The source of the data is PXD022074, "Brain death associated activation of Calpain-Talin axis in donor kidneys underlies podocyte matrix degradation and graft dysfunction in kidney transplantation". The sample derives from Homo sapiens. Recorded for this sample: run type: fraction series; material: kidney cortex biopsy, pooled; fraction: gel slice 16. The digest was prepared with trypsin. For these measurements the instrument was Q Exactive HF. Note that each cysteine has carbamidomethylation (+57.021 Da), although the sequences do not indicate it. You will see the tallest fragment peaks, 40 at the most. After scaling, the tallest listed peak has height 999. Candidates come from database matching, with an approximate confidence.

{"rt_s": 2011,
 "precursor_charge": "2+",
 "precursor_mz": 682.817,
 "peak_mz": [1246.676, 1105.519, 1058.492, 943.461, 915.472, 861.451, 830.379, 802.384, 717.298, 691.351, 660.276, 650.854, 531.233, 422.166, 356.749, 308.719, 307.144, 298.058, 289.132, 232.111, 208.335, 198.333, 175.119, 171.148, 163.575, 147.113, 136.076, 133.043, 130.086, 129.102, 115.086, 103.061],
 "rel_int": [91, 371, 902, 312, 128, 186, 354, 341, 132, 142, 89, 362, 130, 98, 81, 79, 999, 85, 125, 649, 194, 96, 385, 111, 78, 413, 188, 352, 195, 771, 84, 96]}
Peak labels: 147.113 y1 +K; 307.144 y2 +C; 422.166 y3 +D; 531.233 b4; 660.276 b5 +E; 717.298 b6 +G; 830.379 b7 +L; 943.461 b8 +L; 1058.492 b9 +D; 129.102 y1-18; 130.086 y1-17; 289.132 y2-18; 802.384 a7; 915.472 a8; 133.043 imm. C(cam)
Rank 1: RCVDEGLLDCK
ID confidence: 99%
Modifications: only the fixed ones
Molecular formula: C54H93N17O20S2
Calculated mass: 1363.6224 Da
Share of listed intensity explained: 62%
Backbone bonds with an ion: 7 of 10
Protein: Guanidino acid hydrolase, mitochondrial (AGMAT, Q9BSE5)
Location: 207-217
Organism: Homo sapiens
Observed mass: 1363.619 Da